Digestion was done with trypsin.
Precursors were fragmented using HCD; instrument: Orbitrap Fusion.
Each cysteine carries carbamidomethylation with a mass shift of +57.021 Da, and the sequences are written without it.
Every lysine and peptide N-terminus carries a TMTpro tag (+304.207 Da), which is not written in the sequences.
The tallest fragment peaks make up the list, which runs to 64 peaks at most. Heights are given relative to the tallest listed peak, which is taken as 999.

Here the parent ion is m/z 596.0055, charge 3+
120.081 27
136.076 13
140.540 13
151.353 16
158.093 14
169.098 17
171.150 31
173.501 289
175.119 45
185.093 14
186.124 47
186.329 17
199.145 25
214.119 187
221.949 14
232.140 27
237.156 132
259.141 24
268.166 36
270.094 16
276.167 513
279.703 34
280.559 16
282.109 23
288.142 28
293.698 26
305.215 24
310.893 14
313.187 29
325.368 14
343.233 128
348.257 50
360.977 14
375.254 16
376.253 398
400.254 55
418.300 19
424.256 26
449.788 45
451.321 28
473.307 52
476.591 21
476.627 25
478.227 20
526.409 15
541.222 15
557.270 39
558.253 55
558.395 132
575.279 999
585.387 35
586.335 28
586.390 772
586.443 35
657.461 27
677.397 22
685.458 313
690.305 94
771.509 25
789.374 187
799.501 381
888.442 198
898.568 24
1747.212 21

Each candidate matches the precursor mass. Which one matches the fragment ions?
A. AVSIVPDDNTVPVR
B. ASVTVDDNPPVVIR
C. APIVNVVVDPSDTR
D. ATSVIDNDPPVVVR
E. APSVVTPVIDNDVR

(C)

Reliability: firm
Annotated peaks: {"575.279": "y(5)", "586.390": "b(3)", "276.167": "y(2)", "376.253": "b(1)", "799.501": "b(5)", "685.458": "b(4)", "888.442": "y(8)", "214.119": "internal-VN", "789.374": "y(7)", "558.395": "a(3)", "690.305": "y(6)", "558.253": "y(5)-NH3", "473.307": "b(2)", "348.257": "a(1)", "186.124": "internal-VN-CO", "175.119": "y(1)", "557.270": "y(5)-H2O", "171.150": "internal-VV-CO", "313.187": "internal-VNV", "288.142": "y(5)^2", "657.461": "a(4)", "424.256": "internal-PIVN", "771.509": "a(5)", "199.145": "internal-VV", "898.568": "b(6)", "305.215": "tag ion", "259.141": "y(2)-NH3", "478.227": "y(4)", "158.093": "y(1)-NH3", "185.093": "internal-PS"}